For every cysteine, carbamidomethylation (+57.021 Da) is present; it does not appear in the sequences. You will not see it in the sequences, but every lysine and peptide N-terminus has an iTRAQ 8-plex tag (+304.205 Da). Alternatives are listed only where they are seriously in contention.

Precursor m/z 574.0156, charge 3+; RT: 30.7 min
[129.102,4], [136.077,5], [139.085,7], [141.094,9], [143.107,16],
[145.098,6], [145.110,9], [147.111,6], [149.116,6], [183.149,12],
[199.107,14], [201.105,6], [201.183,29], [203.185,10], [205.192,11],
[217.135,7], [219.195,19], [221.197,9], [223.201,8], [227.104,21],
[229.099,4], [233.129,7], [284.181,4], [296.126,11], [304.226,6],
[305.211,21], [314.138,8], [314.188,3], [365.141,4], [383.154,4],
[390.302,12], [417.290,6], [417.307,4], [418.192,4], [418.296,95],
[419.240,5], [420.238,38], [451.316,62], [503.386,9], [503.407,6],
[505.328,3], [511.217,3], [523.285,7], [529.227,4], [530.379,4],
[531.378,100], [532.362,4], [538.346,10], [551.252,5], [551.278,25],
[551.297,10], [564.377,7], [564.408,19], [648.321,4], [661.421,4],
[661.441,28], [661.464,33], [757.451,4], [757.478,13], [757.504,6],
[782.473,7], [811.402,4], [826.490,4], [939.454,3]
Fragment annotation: PE-CO internal = 199.11, PE internal = 227.10, cleaved tag = 305.21, a1 = 390.30, b1 = 418.30, y1 = 451.32, a2 = 503.39, PESSQ internal = 529.23, b2 = 531.38, y2 = 564.41, y3 = 661.46, b4 = 757.48, b5-H2O = 826.49
Putative peptide: LLPESSQPLK
Reliability: near certain, 98%
Other possibilities: none close
Mods: only the fixed ones | Elemental formula: C64[13C]14H134N18[15N]2O22 | Monoisotopic mass: 1719.0392 Da | Share of listed intensity explained: 49% | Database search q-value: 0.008 | Protein: Thioredoxin domain-containing protein (TMX1, A0ABI7WIG3) | Residues: 222-231 | Protein's organism: Felis catus | Precursor neutral mass: 1719.025 Da | Stretches of unproven order: P3-E4, S5-Q7

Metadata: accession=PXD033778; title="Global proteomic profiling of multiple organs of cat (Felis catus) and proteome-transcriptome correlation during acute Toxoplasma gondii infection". Sample organism: Felis catus. Sample details: time: 7 days post-infection. Enzymatic digestion was performed using trypsin. The experiment used TripleTOF 5600 as its mass spectrometer.